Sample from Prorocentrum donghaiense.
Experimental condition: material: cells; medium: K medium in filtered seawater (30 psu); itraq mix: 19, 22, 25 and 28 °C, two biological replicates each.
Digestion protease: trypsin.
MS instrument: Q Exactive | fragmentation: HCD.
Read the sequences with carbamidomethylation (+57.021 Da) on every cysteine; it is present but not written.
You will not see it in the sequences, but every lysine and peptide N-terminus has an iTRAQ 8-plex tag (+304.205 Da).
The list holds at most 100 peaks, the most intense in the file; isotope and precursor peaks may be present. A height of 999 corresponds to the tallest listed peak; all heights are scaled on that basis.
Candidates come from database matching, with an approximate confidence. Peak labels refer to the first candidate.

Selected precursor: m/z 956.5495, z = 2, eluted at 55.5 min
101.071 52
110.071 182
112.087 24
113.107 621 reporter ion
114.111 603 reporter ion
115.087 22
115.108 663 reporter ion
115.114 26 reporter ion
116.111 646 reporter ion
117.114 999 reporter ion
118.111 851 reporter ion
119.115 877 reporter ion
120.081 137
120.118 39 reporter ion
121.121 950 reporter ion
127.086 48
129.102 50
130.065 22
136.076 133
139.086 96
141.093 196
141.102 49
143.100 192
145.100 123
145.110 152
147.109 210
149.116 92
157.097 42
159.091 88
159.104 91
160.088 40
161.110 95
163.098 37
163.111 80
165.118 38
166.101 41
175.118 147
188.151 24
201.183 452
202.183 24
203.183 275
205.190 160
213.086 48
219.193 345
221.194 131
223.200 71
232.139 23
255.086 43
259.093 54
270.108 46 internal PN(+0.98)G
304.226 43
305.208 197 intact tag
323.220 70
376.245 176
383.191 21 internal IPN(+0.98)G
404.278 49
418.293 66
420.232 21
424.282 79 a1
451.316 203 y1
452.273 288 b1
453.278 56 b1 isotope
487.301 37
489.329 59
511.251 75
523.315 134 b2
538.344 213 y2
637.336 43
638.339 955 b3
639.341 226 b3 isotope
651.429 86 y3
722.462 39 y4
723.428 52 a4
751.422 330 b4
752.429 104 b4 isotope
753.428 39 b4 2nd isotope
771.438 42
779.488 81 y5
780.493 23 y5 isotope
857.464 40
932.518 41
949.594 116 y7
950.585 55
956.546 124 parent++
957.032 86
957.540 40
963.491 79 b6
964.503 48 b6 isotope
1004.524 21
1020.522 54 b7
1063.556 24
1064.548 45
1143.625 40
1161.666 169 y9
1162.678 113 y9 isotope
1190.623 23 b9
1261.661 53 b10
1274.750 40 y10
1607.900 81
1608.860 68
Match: FADIPN(+0.98)GLGAISK
Probability correct: 98%
Modifications: deamidation on N6
Chemical formula: C73[13C]14H142N20[15N]2O25
Theoretical neutral mass: 1911.0927 Da
Precursor error: -4.3 ppm
Measured neutral mass: 1911.084 Da
Order taken from the database: P5-N6